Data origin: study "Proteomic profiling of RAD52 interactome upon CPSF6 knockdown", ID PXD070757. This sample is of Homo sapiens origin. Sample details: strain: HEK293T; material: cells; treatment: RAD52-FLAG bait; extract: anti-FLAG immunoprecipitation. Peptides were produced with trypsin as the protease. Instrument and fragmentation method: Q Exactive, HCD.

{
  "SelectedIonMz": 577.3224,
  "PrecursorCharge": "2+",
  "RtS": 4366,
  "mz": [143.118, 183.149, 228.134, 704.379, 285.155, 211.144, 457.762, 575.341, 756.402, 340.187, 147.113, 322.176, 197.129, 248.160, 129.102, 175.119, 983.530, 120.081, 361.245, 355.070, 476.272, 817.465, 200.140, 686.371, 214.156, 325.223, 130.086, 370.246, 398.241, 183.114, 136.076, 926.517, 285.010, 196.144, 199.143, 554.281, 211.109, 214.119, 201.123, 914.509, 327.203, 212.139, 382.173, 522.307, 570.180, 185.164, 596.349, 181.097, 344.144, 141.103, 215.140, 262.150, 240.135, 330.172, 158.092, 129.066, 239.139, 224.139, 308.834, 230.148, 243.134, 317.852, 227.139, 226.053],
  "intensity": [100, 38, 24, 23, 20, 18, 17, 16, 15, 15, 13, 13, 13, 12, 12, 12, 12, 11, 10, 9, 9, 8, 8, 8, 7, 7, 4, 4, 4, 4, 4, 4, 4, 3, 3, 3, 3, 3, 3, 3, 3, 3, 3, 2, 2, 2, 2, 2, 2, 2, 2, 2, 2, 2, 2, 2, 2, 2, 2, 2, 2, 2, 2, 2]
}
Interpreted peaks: 175.119 is y(1) | 262.150 is y(2) | 522.307 is y(4) | 756.402 is y(6) | 926.517 is y(8) | 983.530 is y(9) | 228.134 is b(2) | 285.155 is b(3) | 398.241 is b(4) | 158.092 is y(1)-NH3 | 143.118 is a(1) | 200.140 is a(2) | 370.246 is a(4) | 183.114 is internal-LS-H2O | 201.123 is internal-LS | 382.173 is internal-AYF | 120.081 is immonium F | 136.076 is immonium Y
Top candidate: (+57.02)-LGGIAYFLSR (0.90)
Formula: C54H84N14O14; Calculated mass: 1152.6291 Da; Error: +1.0 ppm; Intensity explained: 43%; Bonds covered: 7 of 9; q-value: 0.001; Organism: Homo sapiens; Measured neutral mass: 1152.630 Da; Stretches of unproven order: A5-Y6, F7-L8